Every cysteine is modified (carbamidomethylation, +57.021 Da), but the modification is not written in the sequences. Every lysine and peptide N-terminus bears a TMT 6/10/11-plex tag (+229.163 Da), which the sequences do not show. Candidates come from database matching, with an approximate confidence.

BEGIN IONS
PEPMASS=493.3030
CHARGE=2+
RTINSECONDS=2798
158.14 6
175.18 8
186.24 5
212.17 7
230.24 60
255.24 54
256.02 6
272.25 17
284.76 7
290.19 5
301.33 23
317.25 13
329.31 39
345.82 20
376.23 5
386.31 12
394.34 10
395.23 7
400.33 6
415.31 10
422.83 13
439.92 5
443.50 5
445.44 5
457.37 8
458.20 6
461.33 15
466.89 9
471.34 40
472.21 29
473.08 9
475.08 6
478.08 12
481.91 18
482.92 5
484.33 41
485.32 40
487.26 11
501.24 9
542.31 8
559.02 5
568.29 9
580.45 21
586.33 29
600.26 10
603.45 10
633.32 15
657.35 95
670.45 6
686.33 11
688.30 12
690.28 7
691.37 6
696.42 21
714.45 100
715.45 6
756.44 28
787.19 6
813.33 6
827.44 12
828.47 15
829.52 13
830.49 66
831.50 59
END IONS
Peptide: VGVTQPR
Chance of being right: 0.99
PTMs: only the fixed ones; Matched intensity: 37%; Bond coverage: 6 of 6; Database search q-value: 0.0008; Protein match: ATP-dependent RNA helicase DEAH13 (PAPYR_4964, A0ABQ8UIW9); Location: 212-218; Species: Paratrimastix pyriformis; Precursor neutral mass: 984.591 Da; Stretches of unproven order: none
Ions assigned: y1-NH3 (158.14), y1 (175.18), y2 (272.25), a1 (301.33), b1 or y6^2 (329.31), b2 (386.31), y3 (400.33), a3 (457.37), p-H2O^2 (484.33), y4 (501.24), b4-H2O (568.29), b4 (586.33), y5 (600.26), y6 (657.35), b5-H2O (696.42), b5 (714.45), b5 isotope (715.45)

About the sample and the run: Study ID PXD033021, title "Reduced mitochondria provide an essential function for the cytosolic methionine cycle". Derived from Paratrimastix pyriformis. Protein cleavage by trypsin. The measurements used Orbitrap Fusion as the mass spectrometer and CID for fragmentation. Fragments were measured at unit resolution, so match them within 0.5 m/z.